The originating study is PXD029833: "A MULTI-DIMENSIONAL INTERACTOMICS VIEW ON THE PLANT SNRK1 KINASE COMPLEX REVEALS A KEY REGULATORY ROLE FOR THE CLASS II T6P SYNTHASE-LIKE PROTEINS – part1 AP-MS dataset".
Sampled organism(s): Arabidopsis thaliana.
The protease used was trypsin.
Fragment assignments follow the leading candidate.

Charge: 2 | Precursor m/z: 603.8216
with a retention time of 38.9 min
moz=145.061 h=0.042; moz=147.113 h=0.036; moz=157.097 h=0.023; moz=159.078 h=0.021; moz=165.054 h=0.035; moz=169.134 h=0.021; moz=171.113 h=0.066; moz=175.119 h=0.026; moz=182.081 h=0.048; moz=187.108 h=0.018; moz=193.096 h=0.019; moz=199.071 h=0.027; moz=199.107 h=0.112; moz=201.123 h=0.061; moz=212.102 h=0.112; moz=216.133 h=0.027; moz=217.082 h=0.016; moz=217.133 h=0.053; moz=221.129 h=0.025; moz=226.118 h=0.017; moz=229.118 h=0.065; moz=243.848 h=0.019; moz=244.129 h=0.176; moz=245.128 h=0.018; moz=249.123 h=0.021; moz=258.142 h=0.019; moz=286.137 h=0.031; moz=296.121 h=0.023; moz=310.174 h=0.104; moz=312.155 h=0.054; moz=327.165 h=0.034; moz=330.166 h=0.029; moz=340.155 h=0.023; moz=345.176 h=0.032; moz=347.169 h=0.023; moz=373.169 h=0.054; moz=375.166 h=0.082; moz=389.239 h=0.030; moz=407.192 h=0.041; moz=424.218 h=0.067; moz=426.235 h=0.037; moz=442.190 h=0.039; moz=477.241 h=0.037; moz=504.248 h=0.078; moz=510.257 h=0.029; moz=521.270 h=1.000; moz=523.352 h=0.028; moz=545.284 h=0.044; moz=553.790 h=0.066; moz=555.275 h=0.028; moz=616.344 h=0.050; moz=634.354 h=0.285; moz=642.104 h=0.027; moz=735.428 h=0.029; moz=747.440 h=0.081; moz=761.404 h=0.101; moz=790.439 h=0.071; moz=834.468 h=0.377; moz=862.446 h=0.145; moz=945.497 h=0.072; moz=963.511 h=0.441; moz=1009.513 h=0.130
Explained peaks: 147.113 -> y1 +K; 310.174 -> y2 +Y; 424.218 -> y3 +N; 521.270 -> y4 +P; 634.354 -> y5 +L; 747.440 -> y6 +I; 834.468 -> y7 +S; 963.511 -> y8 +E; 145.061 -> b2 +SG; 244.129 -> b3 +V; 373.169 -> b4 +E; 407.192 -> y3-NH3; 504.248 -> y4-NH3; 945.497 -> y8-H2O; 226.118 -> b3-H2O; 442.190 -> b5-H2O; 555.275 -> b6-H2O; 216.133 -> a3; 345.176 -> a4; 157.097 -> internal-GV; 199.071 -> internal-ES-H2O; 201.123 -> internal-SI; 212.102 -> internal-PN; 217.082 -> internal-ES; 229.118 -> internal-VE; 286.137 -> internal-GVE; 312.155 -> internal-ESI-H2O; 330.166 -> internal-ESI; 375.166 -> internal-PNY
Candidates, best first: {"SGVESILPNYK": "99%"}
Mods: none
Molecular formula: C54H87N13O18
Mass error: -0.5 ppm
Explained intensity: 71%
Bond coverage: 9 of 10
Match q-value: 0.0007
Measured neutral mass: 1205.629 Da
Order not shown by the fragments: S1-G2